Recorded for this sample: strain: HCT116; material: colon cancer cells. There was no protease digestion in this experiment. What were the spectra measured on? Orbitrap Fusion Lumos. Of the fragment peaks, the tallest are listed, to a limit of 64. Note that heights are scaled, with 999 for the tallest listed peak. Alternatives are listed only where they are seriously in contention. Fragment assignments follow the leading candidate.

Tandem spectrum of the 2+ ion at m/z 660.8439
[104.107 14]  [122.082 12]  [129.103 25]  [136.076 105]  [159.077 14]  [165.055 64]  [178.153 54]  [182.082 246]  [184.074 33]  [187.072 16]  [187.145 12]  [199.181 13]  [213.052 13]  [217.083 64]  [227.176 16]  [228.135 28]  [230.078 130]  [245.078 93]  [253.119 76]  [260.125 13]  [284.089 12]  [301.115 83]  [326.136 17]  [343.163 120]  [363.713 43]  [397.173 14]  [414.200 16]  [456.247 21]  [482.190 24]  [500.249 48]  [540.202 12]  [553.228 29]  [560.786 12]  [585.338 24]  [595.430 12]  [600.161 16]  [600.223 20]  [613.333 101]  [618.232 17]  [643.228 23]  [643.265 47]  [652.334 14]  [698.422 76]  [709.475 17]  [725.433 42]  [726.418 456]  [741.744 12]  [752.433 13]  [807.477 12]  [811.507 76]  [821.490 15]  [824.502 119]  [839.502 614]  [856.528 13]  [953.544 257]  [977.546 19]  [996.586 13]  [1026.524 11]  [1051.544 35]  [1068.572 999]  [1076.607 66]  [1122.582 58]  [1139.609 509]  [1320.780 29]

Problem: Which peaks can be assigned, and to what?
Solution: y1 = 182.082, y2 = 253.119, y4 = 482.190, y8 = 977.546, y9 = 1076.607, b2 = 245.078, b4 = 500.249, b5 = 613.333, b6 = 726.418, b6^2 = 363.713, b7 = 839.502, b8 = 953.544, b9 = 1068.572, b10 = 1139.609, b3-H2O = 326.136, b7-H2O = 821.490, b9-NH3 = 1051.544, b10-NH3 = 1122.582, a2 = 217.083, a5 = 585.338, a6 = 698.422, a7 = 811.507, parent-NH3^2 = 652.334, int DA-CO = 159.077, int DA = 187.072, int IL-CO = 199.181, int IL = 227.176, int IN = 228.135, int ND = 230.078, int NDA = 301.115, int IND = 343.163, int INDA = 414.200, int LIND = 456.247, imm(Y) = 136.076

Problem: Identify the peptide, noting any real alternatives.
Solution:
#1 DEVRILINDAY | 99%

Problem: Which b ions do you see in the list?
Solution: b2, b4, b5, b6, b7, b8, b9 and b10.